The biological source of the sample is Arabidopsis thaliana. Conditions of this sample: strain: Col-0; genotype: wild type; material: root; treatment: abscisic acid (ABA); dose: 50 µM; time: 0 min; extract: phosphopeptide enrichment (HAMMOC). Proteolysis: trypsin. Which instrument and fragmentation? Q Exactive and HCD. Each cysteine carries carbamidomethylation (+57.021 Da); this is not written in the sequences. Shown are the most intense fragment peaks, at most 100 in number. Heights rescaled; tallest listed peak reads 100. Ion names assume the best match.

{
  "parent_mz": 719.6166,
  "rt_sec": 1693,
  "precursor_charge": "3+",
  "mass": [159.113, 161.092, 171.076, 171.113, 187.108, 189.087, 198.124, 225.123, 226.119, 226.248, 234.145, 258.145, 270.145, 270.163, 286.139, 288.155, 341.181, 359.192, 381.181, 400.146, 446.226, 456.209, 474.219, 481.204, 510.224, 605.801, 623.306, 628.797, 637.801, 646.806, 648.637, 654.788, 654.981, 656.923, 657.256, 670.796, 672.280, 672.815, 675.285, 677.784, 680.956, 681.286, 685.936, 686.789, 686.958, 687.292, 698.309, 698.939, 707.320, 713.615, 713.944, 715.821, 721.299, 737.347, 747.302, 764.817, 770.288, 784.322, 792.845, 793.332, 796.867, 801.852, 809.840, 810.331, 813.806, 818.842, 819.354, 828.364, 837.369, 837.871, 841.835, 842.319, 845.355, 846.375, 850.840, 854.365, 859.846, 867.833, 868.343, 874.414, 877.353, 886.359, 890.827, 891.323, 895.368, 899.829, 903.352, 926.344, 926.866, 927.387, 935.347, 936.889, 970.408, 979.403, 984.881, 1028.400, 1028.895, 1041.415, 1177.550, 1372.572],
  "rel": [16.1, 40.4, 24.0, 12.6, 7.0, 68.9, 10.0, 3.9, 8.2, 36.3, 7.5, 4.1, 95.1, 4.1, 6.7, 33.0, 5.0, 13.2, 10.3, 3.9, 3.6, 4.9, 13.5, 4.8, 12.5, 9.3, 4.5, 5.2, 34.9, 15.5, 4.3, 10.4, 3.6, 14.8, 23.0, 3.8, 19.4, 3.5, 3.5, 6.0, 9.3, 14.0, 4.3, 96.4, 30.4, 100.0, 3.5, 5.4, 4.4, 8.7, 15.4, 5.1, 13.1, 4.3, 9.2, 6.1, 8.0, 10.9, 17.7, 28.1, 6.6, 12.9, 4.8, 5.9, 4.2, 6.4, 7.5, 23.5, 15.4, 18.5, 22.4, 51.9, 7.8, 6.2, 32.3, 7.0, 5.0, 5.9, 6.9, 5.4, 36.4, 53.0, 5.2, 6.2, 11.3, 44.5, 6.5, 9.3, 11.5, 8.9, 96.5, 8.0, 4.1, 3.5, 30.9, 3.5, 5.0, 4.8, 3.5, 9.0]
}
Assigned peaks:
m/z 159.11: internal SV-CO
m/z 161.09: a2
m/z 171.08: b2-H2O
m/z 171.11: internal VA
m/z 187.11: internal SV
m/z 189.09: b2
m/z 234.15: y2
m/z 258.15: internal SVA
m/z 270.15: b3-H2O
m/z 286.14: internal VAD
m/z 288.16: b3
m/z 341.18: b4-H2O
m/z 359.19: b4
m/z 381.18: y3
m/z 446.23: a5
m/z 456.21: b5-H2O
m/z 474.22: b5
m/z 510.22: y4
m/z 623.31: y5
m/z 637.80: y11-H3PO4++
m/z 654.79: y11-CH4SO++
m/z 656.92: y17+++
m/z 657.26: y17+++ isotope
m/z 677.78: y11-H2O++
m/z 685.94: y18+++
m/z 686.79: y11++
m/z 686.96: p-H3PO4+++
m/z 687.29: b8-H3PO4
m/z 713.62: p-H2O+++
m/z 713.94: p-NH3+++
m/z 721.30: y12-H3PO4++
m/z 737.35: y6
m/z 764.82: y13-H3PO4++
m/z 770.29: y12++
m/z 793.33: y14-H3PO4++
m/z 813.81: y13++
m/z 842.32: y14++
m/z 850.84: y15-H3PO4++
m/z 867.83: y15-CH4SO++
m/z 868.34: y15-CH4SO++ isotope
m/z 874.41: y7
m/z 886.36: y16-H3PO4++
m/z 890.83: y15-H2O++
m/z 891.32: y15-NH3++
m/z 899.83: y15++
m/z 903.35: y16-CH4SO++
m/z 926.34: y16-H2O++
m/z 935.35: y16++
m/z 979.40: y18-H3PO4++
m/z 984.88: y17++
m/z 1028.40: y18++
m/z 1028.90: y18++ isotope
m/z 1041.42: y8
m/z 1177.55: y10-H3PO4
m/z 1372.57: y11
Shortlist:
1. TSVADGSS(ph)PPHS(ph)HNIEM(ox)SK | 0.99
Modified residues: phosphorylation on S8, phosphorylation on S12 and oxidation on M17
Chemical formula: C81H131N25O38P2S
Theoretical neutral mass: 2155.8283 Da
Bond coverage: 15 of 18
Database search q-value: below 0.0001
Source protein: Syntaxin-122 (SYP122, Q9SVC2)
Neutral mass: 2155.828 Da
Residues whose order the peaks leave open: P9-H11, S18-K19